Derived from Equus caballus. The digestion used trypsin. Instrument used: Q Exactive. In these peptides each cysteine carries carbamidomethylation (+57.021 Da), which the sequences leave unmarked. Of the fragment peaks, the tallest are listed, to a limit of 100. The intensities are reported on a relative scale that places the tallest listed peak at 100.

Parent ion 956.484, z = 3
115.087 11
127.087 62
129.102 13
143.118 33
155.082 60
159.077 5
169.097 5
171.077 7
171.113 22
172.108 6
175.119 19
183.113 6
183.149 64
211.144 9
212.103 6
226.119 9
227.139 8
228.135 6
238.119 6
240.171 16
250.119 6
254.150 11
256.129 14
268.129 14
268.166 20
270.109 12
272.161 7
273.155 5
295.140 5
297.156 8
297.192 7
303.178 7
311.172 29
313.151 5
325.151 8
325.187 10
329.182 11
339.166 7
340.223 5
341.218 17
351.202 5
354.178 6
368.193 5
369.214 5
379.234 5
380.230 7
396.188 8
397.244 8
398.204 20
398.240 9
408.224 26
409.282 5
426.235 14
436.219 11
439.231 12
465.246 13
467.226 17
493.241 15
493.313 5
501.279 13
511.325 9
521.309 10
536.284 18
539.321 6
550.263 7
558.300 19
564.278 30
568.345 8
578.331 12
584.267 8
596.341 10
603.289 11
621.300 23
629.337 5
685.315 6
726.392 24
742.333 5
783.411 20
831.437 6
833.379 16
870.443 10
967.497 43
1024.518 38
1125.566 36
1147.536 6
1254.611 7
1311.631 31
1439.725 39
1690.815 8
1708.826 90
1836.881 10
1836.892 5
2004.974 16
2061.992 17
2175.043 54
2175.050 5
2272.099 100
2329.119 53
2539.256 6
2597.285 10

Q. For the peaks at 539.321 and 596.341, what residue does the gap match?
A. It works out to 57.020, which fits glycine (G) (residue mass 57.021).

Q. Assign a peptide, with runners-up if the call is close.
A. GLTGPIGPP[Oxidation]GPAGAPGDKGETGPSGPAGPTGAR, strong

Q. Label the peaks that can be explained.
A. 127.09 [int GP-CO] | 143.12 [a2] | 155.08 [int GP] | 159.08 [int TG] | 169.10 [int PA] | 171.08 [int P[Oxidation]G] | 171.11 [b2] | 175.12 [y1] | 183.15 [int PI-CO] | 211.14 [int PI] | 226.12 [int GPA] | 238.12 [int TGP-H2O] | 254.15 [b3-H2O] | 256.13 [int TGP] | 268.13 [int GPP[Oxidation]] | 268.17 [int GPI] | 270.11 [int PGD] | 272.16 [b3] | 297.16 [int PAGA] | 303.18 [y3] | 311.17 [b4-H2O] | 313.15 [int SGPA] | 325.15 [int GPP[Oxidation]G] | 325.19 [int GPIG] | 329.18 [b4] | 339.17 [int P[Oxidation]GPA] | 369.21 [int LTGP] | 396.19 [int P[Oxidation]GPAG] | 398.20 [int PGDK] | 398.24 [a5] | 408.22 [b5-H2O] | 426.24 [b5] | 436.22 [int PP[Oxidation]GPA] | 467.23 [int P[Oxidation]GPAGA] | 493.24 [int PP[Oxidation]GPAG] | 501.28 [y5] | 511.33 [a6] | 521.31 [b6-H2O] | 539.32 [b6] | 558.30 [y6] | 568.35 [a7] | 578.33 [b7-H2O] | 584.27 [int PGDKGE] | 596.34 [b7] | 629.34 [y7] | 726.39 [y8] | 783.41 [y9] | 870.44 [y10] | 967.50 [y11] | 1024.52 [y12] | 1125.57 [y13] | 1254.61 [y14] | 1311.63 [y15] | 1439.73 [y16] | 1690.82 [y19-H2O] | 1708.83 [y19] | 1836.88 [y21] | 2004.97 [y23] | 2061.99 [y24] | 2175.04 [y25] | 2272.10 [y26] | 2329.12 [y27] | 2539.26 [y29]

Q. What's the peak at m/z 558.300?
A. m/z 558.300 is identified as y6, representing the last 6 residues (GPTGAR), charge 1+.